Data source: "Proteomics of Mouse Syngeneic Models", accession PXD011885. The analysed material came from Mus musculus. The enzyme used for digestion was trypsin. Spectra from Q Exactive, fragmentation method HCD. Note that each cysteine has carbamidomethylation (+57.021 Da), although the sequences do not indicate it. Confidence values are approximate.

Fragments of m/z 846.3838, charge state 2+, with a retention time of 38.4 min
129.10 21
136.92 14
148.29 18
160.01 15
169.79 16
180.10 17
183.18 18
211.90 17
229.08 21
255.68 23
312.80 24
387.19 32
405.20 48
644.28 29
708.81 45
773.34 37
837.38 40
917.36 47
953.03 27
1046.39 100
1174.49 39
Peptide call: RDEEEEEEKLEEK
Estimated probability: 99%
Also possible: -
PTMs: none
Formula: C68H110N18O32
Precursor mass error: -0.2 ppm
Matched intensity: 68%
Bonds covered: 6 of 12
Taxon: Mus musculus
Order taken from the database: R1-E7
Identified fragments: 129.10 is y1-H2O, 387.19 is y3-H2O, 405.20 is y3, 644.28 is b10^2+, 708.81 is b11^2+, 773.34 is b12^2+, 837.38 is precursor-H2O^2+, 917.36 is b7, 1046.39 is b8, 1174.49 is b9